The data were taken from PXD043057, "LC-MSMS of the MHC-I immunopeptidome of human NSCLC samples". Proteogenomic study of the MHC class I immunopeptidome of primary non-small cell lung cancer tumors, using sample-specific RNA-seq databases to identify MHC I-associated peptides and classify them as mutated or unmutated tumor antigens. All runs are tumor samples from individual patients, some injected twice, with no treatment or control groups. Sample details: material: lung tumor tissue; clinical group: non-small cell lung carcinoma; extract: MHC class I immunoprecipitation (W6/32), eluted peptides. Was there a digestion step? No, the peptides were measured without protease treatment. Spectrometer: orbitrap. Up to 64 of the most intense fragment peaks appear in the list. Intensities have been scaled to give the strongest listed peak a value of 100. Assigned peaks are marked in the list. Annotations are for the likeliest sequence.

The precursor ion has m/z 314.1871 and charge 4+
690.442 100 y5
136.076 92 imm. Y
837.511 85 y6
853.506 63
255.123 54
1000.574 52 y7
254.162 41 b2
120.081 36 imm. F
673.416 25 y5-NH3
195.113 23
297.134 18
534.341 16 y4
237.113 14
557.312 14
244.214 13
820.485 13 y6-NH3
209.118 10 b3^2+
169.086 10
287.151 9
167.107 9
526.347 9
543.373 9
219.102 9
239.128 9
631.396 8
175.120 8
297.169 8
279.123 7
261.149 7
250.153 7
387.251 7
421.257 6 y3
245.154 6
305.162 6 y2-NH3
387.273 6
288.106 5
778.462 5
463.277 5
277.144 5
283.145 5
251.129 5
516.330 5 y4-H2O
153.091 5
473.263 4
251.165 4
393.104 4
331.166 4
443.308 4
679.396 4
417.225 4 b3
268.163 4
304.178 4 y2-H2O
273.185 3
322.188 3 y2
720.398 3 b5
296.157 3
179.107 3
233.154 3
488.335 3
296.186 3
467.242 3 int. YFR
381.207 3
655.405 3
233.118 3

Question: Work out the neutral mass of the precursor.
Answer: 1252.719 Da, i.e. (m/z − 1.00728) × 4.

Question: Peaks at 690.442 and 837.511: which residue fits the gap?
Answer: A gap of 147.069 fits phenylalanine (F), residue mass 147.068.

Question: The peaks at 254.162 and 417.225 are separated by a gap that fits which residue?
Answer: The difference is 163.063, which corresponds to tyrosine (Y), residue mass 163.063.

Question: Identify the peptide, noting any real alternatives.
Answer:
1. RPYFRIVRF (firm)

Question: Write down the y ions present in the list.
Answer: y2, y3, y4, y5, y6 and y7.